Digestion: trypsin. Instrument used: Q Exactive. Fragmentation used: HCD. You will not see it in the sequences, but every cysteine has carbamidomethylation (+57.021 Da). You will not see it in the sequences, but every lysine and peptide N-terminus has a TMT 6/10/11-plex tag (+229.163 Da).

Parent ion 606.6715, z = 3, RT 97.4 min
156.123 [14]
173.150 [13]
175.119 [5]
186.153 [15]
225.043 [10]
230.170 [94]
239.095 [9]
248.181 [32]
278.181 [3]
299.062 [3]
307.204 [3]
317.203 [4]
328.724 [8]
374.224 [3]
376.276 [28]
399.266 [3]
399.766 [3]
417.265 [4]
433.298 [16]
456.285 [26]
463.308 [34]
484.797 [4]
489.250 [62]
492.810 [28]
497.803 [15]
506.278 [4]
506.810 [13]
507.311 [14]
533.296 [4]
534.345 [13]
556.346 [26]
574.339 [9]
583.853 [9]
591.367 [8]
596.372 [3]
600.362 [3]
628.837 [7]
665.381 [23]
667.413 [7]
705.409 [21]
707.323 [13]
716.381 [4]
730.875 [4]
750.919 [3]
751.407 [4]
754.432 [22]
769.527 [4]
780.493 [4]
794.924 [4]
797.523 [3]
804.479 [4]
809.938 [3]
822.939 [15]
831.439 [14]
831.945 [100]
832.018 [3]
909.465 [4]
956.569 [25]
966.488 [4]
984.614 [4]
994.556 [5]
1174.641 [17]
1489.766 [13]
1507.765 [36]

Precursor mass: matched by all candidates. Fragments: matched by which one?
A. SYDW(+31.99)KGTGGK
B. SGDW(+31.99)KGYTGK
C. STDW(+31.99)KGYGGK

Selected: B, SGDW(+31.99)KGYTGK.

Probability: 90%
Ions assigned: 230.170 [tag ion] | 489.250 [b3] | 376.276 [y1] | 556.346 [y6++] | 665.381 [y7++] | 754.432 [y5] | 433.298 [y2] | 707.323 [b4] | 534.345 [y3] | 317.203 [b1] | 751.407 [y9++] | 374.224 [b2]